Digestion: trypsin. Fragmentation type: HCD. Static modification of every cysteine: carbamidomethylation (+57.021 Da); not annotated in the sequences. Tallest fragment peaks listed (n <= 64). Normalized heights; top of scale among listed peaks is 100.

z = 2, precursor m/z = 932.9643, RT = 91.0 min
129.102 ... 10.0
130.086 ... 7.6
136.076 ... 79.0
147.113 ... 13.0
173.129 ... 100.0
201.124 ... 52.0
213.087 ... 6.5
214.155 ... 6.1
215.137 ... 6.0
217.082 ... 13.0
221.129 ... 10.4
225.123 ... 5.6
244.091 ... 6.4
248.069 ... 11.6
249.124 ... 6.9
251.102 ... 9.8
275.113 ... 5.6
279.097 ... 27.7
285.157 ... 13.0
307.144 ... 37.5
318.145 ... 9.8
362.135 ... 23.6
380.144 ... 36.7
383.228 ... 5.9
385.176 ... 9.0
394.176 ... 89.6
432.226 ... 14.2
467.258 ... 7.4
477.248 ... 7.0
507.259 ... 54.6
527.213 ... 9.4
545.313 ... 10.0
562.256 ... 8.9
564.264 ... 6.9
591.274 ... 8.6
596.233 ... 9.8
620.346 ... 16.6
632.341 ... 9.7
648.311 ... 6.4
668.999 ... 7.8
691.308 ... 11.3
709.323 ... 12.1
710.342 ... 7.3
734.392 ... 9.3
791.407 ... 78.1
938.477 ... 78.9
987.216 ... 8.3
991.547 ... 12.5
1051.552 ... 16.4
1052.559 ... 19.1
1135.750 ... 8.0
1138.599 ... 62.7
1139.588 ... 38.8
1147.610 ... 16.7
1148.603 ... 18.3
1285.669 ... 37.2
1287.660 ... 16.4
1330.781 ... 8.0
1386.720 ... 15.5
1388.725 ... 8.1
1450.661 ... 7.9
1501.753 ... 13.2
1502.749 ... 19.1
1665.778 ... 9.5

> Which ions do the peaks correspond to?
129.102  y1-H2O
130.086  y1-NH3
136.076  immonium Y
147.113  y1
173.129  a2
201.124  b2
217.082  DT internal
221.129  TF-CO internal
248.069  SC internal
249.124  TF internal
251.102  YD-CO internal
279.097  YD internal
285.157  GNI internal
307.144  y2
362.135  YDT-H2O internal
380.144  YDT internal
394.176  y3
432.226  LFGN internal
507.259  y4
527.213  YDTF internal
562.256  b5-H2O
620.346  y5
709.323  b6-H2O
734.392  y6
791.407  y7
938.477  y8
1051.552  y9
1052.559  y9 M+1
1138.599  y10
1285.669  y11
1386.720  y12
1501.753  y13
1502.749  y13 M+1

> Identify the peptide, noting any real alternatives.
SIYDTFSLFGNILSCK
Certainty: 99%

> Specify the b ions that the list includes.
b2.

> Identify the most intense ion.
The signal at m/z 173.129 corresponds to a2, namely the first 2 residues (SI), charge 1+, minus CO.

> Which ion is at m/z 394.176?
At m/z 394.176 the ion is y3, which denotes the last 3 residues (SCK), charge 1+.